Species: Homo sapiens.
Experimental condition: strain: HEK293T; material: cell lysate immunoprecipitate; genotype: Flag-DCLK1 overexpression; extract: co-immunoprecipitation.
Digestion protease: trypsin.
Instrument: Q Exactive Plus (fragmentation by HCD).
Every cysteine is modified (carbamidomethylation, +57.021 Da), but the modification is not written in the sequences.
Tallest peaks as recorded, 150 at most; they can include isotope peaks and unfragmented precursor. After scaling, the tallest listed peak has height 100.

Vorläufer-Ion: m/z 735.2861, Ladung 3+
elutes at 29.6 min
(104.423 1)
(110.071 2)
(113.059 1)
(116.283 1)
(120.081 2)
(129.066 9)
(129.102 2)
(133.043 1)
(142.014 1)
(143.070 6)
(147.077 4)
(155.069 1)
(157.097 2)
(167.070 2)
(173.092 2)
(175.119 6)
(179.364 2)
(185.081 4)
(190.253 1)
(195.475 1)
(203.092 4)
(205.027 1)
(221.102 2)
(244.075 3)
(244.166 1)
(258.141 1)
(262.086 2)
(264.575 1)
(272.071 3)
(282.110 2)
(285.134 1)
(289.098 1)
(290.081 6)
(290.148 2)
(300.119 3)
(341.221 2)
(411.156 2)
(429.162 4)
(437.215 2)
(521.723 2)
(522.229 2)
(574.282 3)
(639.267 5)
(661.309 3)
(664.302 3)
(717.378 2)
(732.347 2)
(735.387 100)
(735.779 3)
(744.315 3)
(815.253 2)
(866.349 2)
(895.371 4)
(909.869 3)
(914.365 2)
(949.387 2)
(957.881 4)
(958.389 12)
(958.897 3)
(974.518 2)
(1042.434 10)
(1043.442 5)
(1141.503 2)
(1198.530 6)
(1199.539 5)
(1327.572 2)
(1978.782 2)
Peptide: ECPSDECGAGVFM(+31.99)ASHFDR, probability 90%
Modified residues: dioxidation on M13 | Chemical formula: C89H130N26O34S3 | Precursor mass error: -1.8 ppm | Cleavages seen: 11 of 18 | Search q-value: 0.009 | Source protein: Ubiquitin-ribosomal protein eS31 fusion protein (RPS27A, P62979) | Measured neutral mass: 2202.836 Da
Assigned peaks: imm H 110.071 | imm F 120.081 | imm C(cam) 133.043 | y1 175.119 | a2 262.086 | b2-H2O 272.071 | internal PSD-H2O 282.110 | internal CGA 289.098 | b2 290.081 | y2 290.148 | internal PSD 300.119 | internal PSDE 429.162 | y3 437.215 | y8++ 521.723 | y4 574.282 | y5 661.309 | y6 732.347 | y7 895.371 | y17-NH3++ 949.387 | y17++ 957.881 | y8 1042.434 | y8 M+1 1043.442 | y9 1141.503 | y10 1198.530 | y10 M+1 1199.539